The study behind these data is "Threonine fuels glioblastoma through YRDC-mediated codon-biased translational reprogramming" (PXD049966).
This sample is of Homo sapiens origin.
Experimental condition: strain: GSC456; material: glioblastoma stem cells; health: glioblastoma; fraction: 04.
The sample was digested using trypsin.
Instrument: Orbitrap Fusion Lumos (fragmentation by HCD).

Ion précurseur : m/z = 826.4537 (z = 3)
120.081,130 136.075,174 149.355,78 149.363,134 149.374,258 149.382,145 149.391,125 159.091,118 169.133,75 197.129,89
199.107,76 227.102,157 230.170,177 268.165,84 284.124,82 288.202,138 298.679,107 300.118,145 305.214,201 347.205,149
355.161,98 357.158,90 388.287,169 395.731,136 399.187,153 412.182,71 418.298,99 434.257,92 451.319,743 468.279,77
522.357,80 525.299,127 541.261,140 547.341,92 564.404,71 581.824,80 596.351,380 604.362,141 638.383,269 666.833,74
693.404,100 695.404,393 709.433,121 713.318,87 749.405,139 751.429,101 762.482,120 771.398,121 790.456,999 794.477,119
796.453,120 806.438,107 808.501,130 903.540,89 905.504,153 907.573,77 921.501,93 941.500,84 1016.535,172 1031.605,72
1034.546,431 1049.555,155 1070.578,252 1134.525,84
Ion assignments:
- 596.351: y5
- 298.679: y5²⁺
- 693.404: y6 +P
- 347.205: y6²⁺
- 790.456: y7 +P
- 395.731: y7²⁺
- 903.540: y8 +I
- 1031.605: y9 +Q
- 434.257: b1 +(tmtpro)-E
- 547.341: b2 +I
- 806.438: b4 +W(ox)G
- 905.504: b5 +V
- 1034.546: b6 +E
- 1016.535: b6-H2O
- 300.118: int PSD
- 541.261: int PSDLQ
- 159.091: imm. W
- 305.214: tag ion
Top candidate: (tmtpro)-EIW(ox)GVEPSDLQIPPPNIPR (0.75)
Precursor neutral mass: 2476.339 Da